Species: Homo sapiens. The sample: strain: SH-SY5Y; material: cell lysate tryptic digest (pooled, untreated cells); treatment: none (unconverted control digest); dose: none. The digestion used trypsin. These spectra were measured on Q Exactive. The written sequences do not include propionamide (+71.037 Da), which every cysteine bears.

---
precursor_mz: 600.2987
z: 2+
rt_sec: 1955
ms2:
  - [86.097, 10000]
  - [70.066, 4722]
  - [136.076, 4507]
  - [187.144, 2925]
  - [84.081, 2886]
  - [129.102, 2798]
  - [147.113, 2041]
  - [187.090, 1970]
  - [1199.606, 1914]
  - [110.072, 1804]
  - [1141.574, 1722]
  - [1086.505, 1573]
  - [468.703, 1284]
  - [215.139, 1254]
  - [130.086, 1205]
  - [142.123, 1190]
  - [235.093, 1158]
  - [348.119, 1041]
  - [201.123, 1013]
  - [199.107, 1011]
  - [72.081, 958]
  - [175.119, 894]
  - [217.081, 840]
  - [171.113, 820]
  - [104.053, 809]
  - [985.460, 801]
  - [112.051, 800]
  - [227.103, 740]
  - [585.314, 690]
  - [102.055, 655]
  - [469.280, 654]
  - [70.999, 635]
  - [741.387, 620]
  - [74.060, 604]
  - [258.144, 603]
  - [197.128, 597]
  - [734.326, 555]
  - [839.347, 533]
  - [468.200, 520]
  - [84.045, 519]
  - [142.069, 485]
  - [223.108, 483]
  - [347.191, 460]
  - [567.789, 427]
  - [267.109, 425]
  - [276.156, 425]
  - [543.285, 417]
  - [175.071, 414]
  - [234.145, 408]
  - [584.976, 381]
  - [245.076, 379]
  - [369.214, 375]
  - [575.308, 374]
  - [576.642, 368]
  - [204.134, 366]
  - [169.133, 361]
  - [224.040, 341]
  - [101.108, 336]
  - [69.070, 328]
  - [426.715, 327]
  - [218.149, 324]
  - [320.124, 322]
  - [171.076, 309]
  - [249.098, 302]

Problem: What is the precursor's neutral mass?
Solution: In daltons, 1198.583, from (m/z − 1.00728) × 2.

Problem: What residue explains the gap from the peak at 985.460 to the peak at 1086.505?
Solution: The interval measures 101.045 and matches threonine (T), residue mass 101.048.

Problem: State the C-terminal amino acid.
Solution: K (lysine).

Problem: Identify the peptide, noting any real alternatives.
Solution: ITDESGHLAEK
Probability correct: 99%
Close rivals: nothing close

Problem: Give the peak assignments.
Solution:
  147.11 y1
  276.16 y2
  347.19 y3
  741.39 y7
  985.46 y9
  1086.51 y10
  215.14 b2
  129.10 y1-H2O
  130.09 y1-NH3
  258.14 y2-H2O
  426.72 y8-H2O^2+
  197.13 b2-H2O
  187.14 a2
  74.06 T immonium
  84.05 E-H2O immonium
  84.08 K-NH3 immonium
  86.10 L/I immonium
  101.11 K immonium
  102.06 E immonium
  110.07 H immonium

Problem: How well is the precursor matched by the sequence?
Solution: Computed m/z 600.2988, giving -0.1 ppm error.

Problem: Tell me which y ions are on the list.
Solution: y1, y2, y3, y7, y9 and y10.

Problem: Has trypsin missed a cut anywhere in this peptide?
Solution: There are none.

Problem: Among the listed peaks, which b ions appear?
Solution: b2.